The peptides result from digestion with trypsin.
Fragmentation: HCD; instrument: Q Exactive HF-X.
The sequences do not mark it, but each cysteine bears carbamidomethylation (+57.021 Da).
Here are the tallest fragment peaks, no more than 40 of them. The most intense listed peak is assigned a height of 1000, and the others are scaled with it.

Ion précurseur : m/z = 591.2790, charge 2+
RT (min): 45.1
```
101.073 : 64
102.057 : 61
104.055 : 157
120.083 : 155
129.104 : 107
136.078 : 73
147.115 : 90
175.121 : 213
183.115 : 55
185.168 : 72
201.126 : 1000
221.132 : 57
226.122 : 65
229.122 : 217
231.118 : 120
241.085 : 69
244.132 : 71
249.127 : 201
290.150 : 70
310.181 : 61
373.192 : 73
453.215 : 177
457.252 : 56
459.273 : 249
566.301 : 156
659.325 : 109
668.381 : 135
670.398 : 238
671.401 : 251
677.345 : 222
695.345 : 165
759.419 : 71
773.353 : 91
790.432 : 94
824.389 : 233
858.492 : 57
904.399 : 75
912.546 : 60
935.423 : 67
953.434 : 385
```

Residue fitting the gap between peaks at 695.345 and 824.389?
Delta = 129.044; match: glutamate (E) (residue mass 129.043).

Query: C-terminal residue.
It is arginine (R).

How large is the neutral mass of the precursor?
That works out to 1180.543 Da: (m/z − 1.00728) × 2.

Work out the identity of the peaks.
175.121 [y1 +R], 290.150 [y2 +D], 453.215 [y3 +Y], 566.301 [y4 +L], 695.345 [y5 +E], 824.389 [y6 +E], 953.434 [y7 +E], 229.122 [b2 +DI], 935.423 [y7-H2O], 201.126 [a2], 102.057 [Imm-E], 136.078 [Imm-Y]

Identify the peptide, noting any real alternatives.
DIEEELYDR (high, 99%)

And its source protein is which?
16S rRNA (cytosine(967)-C(5))-methyltransferase (rsmB, A0A2X0PZ53, Brochothrix thermosphacta), residues 319 to 327 (other genes whose proteins hold it: 1).

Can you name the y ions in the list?
y1, y2, y3, y4, y5, y6 and y7.